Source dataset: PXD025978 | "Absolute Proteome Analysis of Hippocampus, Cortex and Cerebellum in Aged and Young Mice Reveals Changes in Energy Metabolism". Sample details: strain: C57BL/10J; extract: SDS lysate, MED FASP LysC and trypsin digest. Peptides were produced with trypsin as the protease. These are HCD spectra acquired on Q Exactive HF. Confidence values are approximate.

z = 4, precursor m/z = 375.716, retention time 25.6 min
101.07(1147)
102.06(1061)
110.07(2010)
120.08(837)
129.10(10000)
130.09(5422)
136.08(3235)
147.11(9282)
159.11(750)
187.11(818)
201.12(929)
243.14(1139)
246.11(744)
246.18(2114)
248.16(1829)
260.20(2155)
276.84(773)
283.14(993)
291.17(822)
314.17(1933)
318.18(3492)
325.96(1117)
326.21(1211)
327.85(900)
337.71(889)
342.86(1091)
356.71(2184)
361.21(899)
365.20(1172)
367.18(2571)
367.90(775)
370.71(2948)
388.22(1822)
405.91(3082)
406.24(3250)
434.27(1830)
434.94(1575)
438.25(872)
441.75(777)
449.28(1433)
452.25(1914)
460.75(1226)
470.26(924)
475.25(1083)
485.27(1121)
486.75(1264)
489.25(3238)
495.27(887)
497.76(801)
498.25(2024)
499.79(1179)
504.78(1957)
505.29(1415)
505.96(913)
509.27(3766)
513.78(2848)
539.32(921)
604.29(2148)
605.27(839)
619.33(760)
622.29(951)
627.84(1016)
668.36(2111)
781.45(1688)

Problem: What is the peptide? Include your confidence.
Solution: {"RFITRHQSIDVK": "almost certain"}

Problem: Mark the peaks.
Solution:
y1+ 147.11
y2+ 246.18
y3+ 361.21
b5++ 337.71
b6++ 406.24
b7++ 470.26
b8++ 513.78
b8+++ 342.86
b10++ 627.84
y1-H2O+ 129.10
y1-NH3+ 130.09
b8-H2O++ 504.78
b10-NH3++ 619.33
b11-H2O++ 668.36
immonium Q 101.07
immonium H 110.07
immonium F 120.08

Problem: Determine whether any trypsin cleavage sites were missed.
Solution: missed=2; after R1 and R5.